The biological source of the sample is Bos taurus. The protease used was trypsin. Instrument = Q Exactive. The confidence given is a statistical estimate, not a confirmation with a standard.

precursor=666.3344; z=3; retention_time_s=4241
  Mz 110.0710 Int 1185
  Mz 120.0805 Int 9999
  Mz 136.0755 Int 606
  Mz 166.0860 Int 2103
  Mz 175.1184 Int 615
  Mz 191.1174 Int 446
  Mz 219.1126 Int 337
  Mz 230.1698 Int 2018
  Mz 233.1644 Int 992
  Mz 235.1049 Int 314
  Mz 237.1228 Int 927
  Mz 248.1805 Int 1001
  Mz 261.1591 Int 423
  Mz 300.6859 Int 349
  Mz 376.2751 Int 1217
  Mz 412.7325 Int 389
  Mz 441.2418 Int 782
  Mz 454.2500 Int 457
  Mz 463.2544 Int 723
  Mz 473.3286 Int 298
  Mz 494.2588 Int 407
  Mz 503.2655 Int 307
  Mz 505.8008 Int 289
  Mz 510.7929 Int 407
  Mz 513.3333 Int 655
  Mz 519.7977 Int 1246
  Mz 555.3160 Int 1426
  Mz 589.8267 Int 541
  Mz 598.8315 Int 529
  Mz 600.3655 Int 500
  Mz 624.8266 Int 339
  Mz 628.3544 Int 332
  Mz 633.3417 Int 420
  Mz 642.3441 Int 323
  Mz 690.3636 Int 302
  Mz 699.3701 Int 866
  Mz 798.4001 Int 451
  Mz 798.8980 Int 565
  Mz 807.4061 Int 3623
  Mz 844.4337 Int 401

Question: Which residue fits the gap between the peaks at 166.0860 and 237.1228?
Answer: For a gap of 71.0368, the match is alanine (A), with residue mass 71.0371.

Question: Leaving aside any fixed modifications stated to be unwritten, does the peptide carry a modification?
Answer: The answer is yes: a TMT 6/10/11-plex tag on the N-terminus.

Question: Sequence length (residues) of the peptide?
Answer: The peptide is 16 residues long.

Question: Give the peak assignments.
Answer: 166.0860 is y1, 237.1228 is y2, 600.3655 is b3, 300.6859 is b3²⁺, 412.7325 is b5²⁺, 463.2544 is b6²⁺, 519.7977 is b7²⁺, 555.3160 is b8²⁺, 598.8315 is b9²⁺, 642.3441 is b10²⁺, 699.3701 is b11²⁺, 807.4061 is b13²⁺, 219.1126 is y2-H2O, 454.2500 is b6-H2O²⁺, 510.7929 is b7-H2O²⁺, 589.8267 is b9-H2O²⁺, 633.3417 is b10-H2O²⁺, 690.3636 is b11-H2O²⁺, 798.4001 is b13-H2O²⁺, 798.8980 is b13-NH3²⁺, 110.0710 is Imm-H, 120.0805 is Imm-F, 230.1698 is cleaved tag

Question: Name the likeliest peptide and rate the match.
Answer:
1. [TMT6plex]-RVDSHTLASSNTDFAF: high, 99%

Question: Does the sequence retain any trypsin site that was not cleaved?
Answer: Cleavage was missed after R1, for a total of 1.

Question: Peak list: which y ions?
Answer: y1 and y2.

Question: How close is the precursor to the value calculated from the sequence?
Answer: The calculated m/z is 666.3357, so the error is -2.0 ppm.

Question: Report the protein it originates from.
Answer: Serpin A3-5 (SERPINA3-5, A2I7N1), residues 37 to 52 (shared; other genes: 1).